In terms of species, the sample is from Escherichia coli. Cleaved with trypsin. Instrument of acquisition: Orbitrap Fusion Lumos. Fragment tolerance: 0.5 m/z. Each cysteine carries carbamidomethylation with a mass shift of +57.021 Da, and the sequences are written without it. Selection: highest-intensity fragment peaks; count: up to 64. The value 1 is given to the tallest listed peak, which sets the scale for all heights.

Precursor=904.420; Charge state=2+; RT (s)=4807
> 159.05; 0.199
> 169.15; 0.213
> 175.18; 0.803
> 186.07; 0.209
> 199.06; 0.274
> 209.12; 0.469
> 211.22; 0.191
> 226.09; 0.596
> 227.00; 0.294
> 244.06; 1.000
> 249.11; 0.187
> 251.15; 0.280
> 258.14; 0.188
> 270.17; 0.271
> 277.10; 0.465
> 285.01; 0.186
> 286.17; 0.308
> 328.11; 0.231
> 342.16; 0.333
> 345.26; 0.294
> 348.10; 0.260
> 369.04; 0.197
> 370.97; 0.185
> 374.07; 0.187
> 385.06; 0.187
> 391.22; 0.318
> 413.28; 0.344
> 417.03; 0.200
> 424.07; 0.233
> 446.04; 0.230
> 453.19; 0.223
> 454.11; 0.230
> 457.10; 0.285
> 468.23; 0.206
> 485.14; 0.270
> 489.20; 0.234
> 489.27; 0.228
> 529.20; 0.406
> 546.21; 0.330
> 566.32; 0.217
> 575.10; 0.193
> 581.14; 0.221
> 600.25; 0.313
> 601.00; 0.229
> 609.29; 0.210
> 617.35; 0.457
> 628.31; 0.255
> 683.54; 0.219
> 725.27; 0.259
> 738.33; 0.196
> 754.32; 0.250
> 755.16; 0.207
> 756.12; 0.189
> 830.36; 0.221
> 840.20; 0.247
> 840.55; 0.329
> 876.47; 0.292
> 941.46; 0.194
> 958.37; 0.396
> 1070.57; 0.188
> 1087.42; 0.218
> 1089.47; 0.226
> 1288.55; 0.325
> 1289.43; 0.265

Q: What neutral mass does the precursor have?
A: 1806.825 Da, i.e. (m/z − 1.00728) × 2.

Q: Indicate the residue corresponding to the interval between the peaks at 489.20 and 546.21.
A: Difference 57.01, in line with glycine (G) (residue mass 57.02).

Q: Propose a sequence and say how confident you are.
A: ENFEAMQGFHAGWRK, firm

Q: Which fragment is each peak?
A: b2 = 244.06 | b2-H2O = 226.09 | y5 = 617.35 | y8 = 958.37 | y4 = 546.21 | y11 = 1288.55 | b3 = 391.22 | y11 isotope = 1289.43 | y6 = 754.32 | y3 = 489.20 | y10^2 = 609.29 | immonium W = 159.05 | y8-NH3 = 941.46 | b3-NH3 = 374.07

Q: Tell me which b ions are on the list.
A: b2 and b3.

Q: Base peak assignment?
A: m/z 244.06 = b2; the first 2 residues (EN), charge 1+.

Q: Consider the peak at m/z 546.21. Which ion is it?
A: m/z 546.21 is labelled y4, which refers to the last 4 residues (GWRK), charge 1+.